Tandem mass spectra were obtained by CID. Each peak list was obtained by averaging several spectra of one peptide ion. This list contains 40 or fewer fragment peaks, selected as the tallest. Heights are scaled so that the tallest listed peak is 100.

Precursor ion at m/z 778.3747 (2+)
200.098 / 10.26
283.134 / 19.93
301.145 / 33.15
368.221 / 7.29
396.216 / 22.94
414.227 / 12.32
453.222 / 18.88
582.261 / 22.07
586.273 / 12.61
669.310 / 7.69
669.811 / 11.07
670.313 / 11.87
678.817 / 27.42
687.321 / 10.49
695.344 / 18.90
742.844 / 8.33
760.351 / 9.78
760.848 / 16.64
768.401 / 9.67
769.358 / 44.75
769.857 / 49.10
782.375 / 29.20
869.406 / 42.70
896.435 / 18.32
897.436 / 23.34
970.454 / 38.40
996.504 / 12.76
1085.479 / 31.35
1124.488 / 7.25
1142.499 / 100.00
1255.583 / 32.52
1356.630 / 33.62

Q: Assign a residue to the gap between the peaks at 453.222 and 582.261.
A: The distance between the peaks is 129.039, which fits the residue mass of glutamate (E), 129.043.

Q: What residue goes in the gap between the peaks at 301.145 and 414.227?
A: Subtraction gives 113.082, which matches the residue mass of leucine or isoleucine (L/I) (113.084).

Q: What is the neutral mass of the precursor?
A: 1554.735 Da, found by subtracting 1.00728 from the m/z and multiplying the difference by 2.

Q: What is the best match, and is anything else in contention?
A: AQTLGDTSSLEFMR (very high)

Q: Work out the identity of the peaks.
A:
m/z 1142.499: y10
m/z 769.857: p-NH3 2+
m/z 769.358: p-H2O 2+
m/z 869.406: y7
m/z 970.454: y8
m/z 1356.630: y12
m/z 301.145: b3
m/z 1255.583: y11
m/z 1085.479: y9
m/z 782.375: y6
m/z 678.817: y12 2+
m/z 396.216: b4-H2O
m/z 582.261: y4
m/z 283.134: b3-H2O
m/z 695.344: y5
m/z 453.222: y3
m/z 586.273: b6
m/z 414.227: b4
m/z 670.313: y12-H2O 2+ 13C
m/z 669.811: y12-H2O 2+
m/z 687.321: b7
m/z 200.098: b2
m/z 742.844: y13 2+
m/z 669.310: b7-H2O
m/z 1124.488: y10-H2O

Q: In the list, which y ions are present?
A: y3, y4, y5, y6, y7, y8, y9, y10, y11, y12 and y13.

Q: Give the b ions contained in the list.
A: b2, b3, b4, b6 and b7.

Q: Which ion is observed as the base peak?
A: The identity of the m/z 1142.499 peak is y10: the last 10 residues (GDTSSLEFMR), charge 1+.